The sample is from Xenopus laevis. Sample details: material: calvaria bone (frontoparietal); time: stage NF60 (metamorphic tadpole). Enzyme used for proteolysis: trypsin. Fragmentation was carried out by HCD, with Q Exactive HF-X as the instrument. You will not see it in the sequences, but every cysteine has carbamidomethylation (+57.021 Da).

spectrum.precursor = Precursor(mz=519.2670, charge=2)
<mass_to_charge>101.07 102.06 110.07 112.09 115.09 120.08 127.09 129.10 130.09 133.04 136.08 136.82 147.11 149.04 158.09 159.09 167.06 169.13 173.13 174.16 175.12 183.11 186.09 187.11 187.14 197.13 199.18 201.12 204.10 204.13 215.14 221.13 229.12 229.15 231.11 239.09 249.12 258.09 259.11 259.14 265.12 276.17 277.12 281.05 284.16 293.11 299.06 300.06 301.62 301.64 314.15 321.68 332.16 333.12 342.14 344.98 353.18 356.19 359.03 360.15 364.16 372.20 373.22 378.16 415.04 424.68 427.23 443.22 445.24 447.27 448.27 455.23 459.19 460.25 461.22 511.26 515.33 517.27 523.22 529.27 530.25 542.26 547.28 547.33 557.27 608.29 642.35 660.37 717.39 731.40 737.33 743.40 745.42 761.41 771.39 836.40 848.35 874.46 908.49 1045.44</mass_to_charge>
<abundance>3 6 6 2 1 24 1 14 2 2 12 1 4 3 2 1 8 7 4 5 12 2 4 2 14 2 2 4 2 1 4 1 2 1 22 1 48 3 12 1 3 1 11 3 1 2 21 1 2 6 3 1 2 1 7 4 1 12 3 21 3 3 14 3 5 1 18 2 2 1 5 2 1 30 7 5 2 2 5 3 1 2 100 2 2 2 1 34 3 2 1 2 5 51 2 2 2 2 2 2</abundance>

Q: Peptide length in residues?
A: The peptide has 9 residues.

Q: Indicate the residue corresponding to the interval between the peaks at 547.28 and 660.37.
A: Measured gap 113.09 versus residue mass 113.08: a match to leucine or isoleucine (L/I).

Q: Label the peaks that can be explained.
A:
  175.12 y1
  276.17 y2
  373.22 y3
  460.25 y4
  547.28 y5
  660.37 y6
  761.41 y7
  908.49 y8
  277.12 b2
  378.16 b3
  158.09 y1-NH3
  259.14 y2-NH3
  356.19 y3-NH3
  443.22 y4-NH3
  529.27 y5-H2O
  530.25 y5-NH3
  642.35 y6-H2O
  321.68 y6-H2O++
  743.40 y7-H2O
  372.20 y7-H2O++
  259.11 b2-H2O
  360.15 b3-H2O
  102.06 a1
  249.12 a2
  173.13 int. LS-CO
  183.11 int. LS-H2O
  187.14 int. TL-CO
  197.13 int. TL-H2O
  201.12 int. LS
  215.14 int. TL
  112.09 immonium R-NH3
  120.08 immonium F

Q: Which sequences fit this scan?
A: {"EFTLSSPTR": "99%"}

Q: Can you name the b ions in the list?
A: b2 and b3.

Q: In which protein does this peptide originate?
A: Olfactomedin-like protein 3 (olfml3, B5MFE9), residues 185 to 193; number of other genes with the same peptide: 1.